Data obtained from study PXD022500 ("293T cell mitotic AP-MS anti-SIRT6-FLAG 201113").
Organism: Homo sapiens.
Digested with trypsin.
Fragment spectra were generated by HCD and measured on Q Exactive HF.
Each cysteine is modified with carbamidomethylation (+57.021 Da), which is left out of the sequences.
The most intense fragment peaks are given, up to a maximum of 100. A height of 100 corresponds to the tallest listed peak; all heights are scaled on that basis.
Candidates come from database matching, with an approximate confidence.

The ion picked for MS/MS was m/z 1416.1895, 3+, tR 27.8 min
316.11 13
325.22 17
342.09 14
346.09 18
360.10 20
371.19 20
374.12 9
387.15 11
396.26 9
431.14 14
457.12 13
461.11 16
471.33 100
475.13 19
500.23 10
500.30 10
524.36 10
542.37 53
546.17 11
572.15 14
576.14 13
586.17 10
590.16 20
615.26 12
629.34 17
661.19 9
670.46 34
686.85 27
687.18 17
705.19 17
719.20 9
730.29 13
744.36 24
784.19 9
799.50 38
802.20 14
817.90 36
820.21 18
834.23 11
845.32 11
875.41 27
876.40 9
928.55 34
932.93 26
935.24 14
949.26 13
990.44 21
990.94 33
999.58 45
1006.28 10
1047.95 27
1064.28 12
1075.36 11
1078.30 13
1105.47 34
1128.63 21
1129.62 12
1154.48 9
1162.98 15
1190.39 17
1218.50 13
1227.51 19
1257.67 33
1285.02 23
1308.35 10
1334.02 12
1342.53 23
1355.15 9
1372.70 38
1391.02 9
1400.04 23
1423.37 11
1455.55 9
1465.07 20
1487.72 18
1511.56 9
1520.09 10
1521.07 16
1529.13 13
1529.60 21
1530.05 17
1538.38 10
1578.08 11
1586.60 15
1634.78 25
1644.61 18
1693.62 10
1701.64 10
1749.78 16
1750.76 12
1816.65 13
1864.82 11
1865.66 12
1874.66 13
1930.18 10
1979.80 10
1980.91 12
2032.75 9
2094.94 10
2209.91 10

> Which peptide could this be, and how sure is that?
LAADEDDDDDDEEDDDEDDDDDDFDDEEAEEKAPVKK [99%]

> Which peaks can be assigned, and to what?
471.33 y4
542.37 y5
670.46 y6
799.50 y7
928.55 y8
999.58 y9
500.30 y9^2
1128.63 y10
1257.67 y11
629.34 y11^2
1372.70 y12
686.85 y12^2
1487.72 y13
744.36 y13^2
1634.78 y14
817.90 y14^2
875.41 y15^2
1864.82 y16
932.93 y16^2
990.44 y17^2
1047.95 y18^2
2209.91 y19
1105.47 y19^2
1162.98 y20^2
1227.51 y21^2
1285.02 y22^2
1342.53 y23^2
1400.04 y24^2
1586.60 y27^2
1701.64 y29^2
1816.65 y31^2
371.19 b4
500.23 b5
615.26 b6
730.29 b7
845.32 b8
1075.36 b10
1190.39 b11
1154.48 y20-17^2
1218.50 y21-18^2
1334.02 y23-17^2
1391.02 y24-18^2
1455.55 y25-18^2
1520.09 y26-18^2
1578.08 y27-17^2
1865.66 y32-17^2
1930.18 y33-17^2
316.11 int. ADE
325.22 int. PVK
342.09 int. DED-18
346.09 int. DDD
360.10 int. DED
374.12 int. DEE
387.15 int. AADE
396.26 int. KAPV
431.14 int. ADED
461.11 int. DDDD
475.13 int. DEDD
990.94 y17^2 iso1

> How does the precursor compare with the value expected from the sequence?
Theoretical m/z 1416.1884; mass error +0.8 ppm.